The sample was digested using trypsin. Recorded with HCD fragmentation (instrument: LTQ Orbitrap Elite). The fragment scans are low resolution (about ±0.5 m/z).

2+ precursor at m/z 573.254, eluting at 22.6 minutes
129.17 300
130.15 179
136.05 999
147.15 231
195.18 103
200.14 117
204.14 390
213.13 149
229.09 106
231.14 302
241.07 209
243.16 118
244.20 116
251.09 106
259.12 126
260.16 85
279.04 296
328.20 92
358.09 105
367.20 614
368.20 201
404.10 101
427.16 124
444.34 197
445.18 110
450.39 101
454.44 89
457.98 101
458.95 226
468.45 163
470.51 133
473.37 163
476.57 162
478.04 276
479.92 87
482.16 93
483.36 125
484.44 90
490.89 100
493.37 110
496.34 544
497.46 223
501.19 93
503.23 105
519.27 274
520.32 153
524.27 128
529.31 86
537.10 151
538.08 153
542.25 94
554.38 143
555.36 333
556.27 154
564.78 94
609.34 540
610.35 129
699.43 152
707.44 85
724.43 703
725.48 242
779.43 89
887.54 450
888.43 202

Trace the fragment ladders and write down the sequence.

For precursor m/z 573.254 and charge 2+: neutral mass 1144.493 Da.

Starting from water plus a proton (19.018), the y series reads from the C-terminus:
y1 147.15: +128.13 = K/Q
y2 204.14: +56.99 = G
y3 367.20: +163.06 = Y
y4 496.34: +129.14 = E
y5 609.34: +113.00 = L/I
y6 724.43: +115.09 = D
y7 887.54: +163.11 = Y
From: last y ion; to: whole peptide (MH+); difference: 257.96 = tentatively E + E

Start at 1.007 (a proton) and follow the b series from the N-terminus:
b2 259.12: +258.11 = tentatively E + E
b? 779.43: +520.31 = an unassigned stretch
From the last b ion to the whole peptide (MH+, less water): 348.06 = an unassigned stretch

Partial sequence: [258.11 Da]YDLEYG(K/Q). L is written for L/I.

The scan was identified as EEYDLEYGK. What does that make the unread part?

EE weighs 258.085, for the gap of 258.11.
Calculated mass 1144.492 Da; observed 1144.493 Da.

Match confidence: secure
Assigned peaks: imm(Y) (136.05) | y_6+ (724.43) | y_3+ (367.20) | y_4+ (496.34) | y_5+ (609.34) | y_7+ (887.54) | y_2+ (204.14) | a_2+ (231.14) | y_1-H2O+ (129.17) | b_4-H2O+ (519.27) | y_6+ M+1 (725.48) | y_1+ (147.15) | y_4+ M+1 (497.46) | b_2-H2O+ (241.07) | y_7+ M+1 (888.43) | y_3+ M+1 (368.20) | y_7++ (444.34) | y_5+ M+1 (610.35) | b_2+ (259.12) | b_3-H2O+ (404.10) | b_6+ (779.43)